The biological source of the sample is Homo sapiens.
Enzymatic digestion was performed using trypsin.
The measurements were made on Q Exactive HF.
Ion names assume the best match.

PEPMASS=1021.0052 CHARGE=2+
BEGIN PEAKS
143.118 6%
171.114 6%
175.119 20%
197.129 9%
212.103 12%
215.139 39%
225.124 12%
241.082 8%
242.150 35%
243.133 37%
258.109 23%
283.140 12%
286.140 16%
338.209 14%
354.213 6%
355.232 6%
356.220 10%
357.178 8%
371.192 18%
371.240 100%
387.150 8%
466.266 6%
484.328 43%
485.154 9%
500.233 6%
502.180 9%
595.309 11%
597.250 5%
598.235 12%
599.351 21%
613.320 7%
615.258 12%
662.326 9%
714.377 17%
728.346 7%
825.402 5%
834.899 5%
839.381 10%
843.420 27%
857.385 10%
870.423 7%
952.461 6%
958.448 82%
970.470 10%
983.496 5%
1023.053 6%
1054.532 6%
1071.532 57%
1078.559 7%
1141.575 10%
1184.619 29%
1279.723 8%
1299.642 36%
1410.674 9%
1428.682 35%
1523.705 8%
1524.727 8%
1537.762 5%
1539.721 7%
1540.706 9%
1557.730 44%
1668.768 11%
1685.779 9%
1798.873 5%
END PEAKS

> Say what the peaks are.
175.119 (y1), 371.240 (y3), 484.328 (y4), 599.351 (y5), 714.377 (y6), 843.420 (y7), 958.448 (y8), 1071.532 (y9), 1184.619 (y10), 1299.642 (y11), 1428.682 (y12), 1557.730 (y13), 1685.779 (y14), 1798.873 (y15), 243.133 (b2), 356.220 (b3), 613.320 (b5), 857.385 (b7), 970.470 (b8), 354.213 (y3-17), 825.402 (y7-18), 1410.674 (y12-18), 1539.721 (y13-18), 1540.706 (y13-17), 1668.768 (y14-17), 225.124 (b2-18), 338.209 (b3-18), 466.266 (b4-18), 595.309 (b5-18), 839.381 (b7-18), 952.461 (b8-18), 215.139 (a2), 197.129 (internal PV), 242.150 (internal LQ), 258.109 (internal QE), 355.232 (internal ILQ), 371.192 (internal LQE), 387.150 (internal QEE), 500.233 (internal LQEE), 502.180 (internal QEED)

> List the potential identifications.
  EILQEEDLIDEDDIPVR (very high)

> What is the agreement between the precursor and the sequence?
Theory gives m/z 1021.0022; the error is then +2.9 ppm.

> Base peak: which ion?
For m/z 371.240, the assignment is y3: the last 3 residues (PVR), charge 1+.